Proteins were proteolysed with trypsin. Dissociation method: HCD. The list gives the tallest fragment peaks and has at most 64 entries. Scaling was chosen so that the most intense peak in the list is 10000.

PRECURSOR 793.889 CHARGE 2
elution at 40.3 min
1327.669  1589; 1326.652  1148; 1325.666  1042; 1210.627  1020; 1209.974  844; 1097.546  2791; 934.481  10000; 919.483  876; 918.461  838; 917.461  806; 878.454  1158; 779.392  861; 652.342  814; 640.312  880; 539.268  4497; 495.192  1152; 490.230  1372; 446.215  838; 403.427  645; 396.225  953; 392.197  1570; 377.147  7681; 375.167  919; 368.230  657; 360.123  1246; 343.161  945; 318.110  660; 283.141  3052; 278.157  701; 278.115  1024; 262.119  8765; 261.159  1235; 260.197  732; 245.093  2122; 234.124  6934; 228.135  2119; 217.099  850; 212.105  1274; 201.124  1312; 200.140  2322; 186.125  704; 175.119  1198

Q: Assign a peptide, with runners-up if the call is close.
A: NFDLYPNAIFNMK
Estimated probability: 99%

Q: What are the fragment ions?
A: 212.105 = int. PN | 234.124 = a2 | 245.093 = b2-NH3 | 261.159 = int. IF | 262.119 = b2 | 278.157 = y2 | 283.141 = int. PNA | 360.123 = b3-NH3 | 375.167 = y3-NH3 | 377.147 = b3 | 392.197 = y3 | 396.225 = int. PNAI | 490.230 = b4 | 539.268 = y4 | 652.342 = y5 | 917.461 = y8-NH3 | 918.461 = y8-NH3+i | 934.481 = y8 | 1097.546 = y9 | 1210.627 = y10 | 1325.666 = y11

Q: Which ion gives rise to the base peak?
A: m/z 934.481 represents y8, namely the last 8 residues (PNAIFNMK), charge 1+.

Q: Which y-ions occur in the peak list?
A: y2, y3, y4, y5, y8, y9, y10 and y11.